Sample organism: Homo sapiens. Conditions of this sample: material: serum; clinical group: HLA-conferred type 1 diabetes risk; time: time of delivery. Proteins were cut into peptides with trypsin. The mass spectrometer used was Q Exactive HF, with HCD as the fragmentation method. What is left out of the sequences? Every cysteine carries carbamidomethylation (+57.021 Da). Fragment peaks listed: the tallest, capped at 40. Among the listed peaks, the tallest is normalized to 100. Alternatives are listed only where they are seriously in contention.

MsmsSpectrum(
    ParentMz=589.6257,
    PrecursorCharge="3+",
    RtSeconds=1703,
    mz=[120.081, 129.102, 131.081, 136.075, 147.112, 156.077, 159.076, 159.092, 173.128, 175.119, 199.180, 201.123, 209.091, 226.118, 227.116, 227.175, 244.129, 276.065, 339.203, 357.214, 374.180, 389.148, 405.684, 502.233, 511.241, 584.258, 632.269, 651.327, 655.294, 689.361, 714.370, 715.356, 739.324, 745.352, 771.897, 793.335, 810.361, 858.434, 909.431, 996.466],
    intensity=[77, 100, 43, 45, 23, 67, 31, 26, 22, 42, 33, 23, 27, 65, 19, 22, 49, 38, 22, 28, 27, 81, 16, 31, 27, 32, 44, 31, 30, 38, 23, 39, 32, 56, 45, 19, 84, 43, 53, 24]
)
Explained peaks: 156.077 y1 +H, 227.116 y2 +A, 374.180 y3 +F, 511.241 y4 +H, 739.324 y6 +NN, 810.361 y7 +A, 405.684 y7^2, 909.431 y8 +V, 244.129 b2 +DK, 357.214 b3 +I, 632.269 b5 +CD, 745.352 b6 +L, 858.434 b7 +L, 793.335 y7-NH3, 226.118 b2-H2O, 339.203 b3-H2O, 199.180 internal-LL-CO, 227.175 internal-LL, 276.065 internal-CD, 389.148 internal-ICD, 502.233 internal-ICDL, 120.081 F immonium
Match: DKICDLLVANNHFAH
Probability: 0.99
Modifications: only the fixed ones; Theoretical neutral mass: 1765.8570 Da; Precursor mass error: -1.0 ppm; Intensity explained: 59%; Cleavages seen: 11 of 14; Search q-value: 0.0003; Protein match: Inter-alpha-trypsin inhibitor heavy chain H1 (ITIH1, P19827); Position in protein: 265-279; Protein's organism: Homo sapiens; Measured neutral mass: 1765.855 Da; Specificity: one end was not made by the enzyme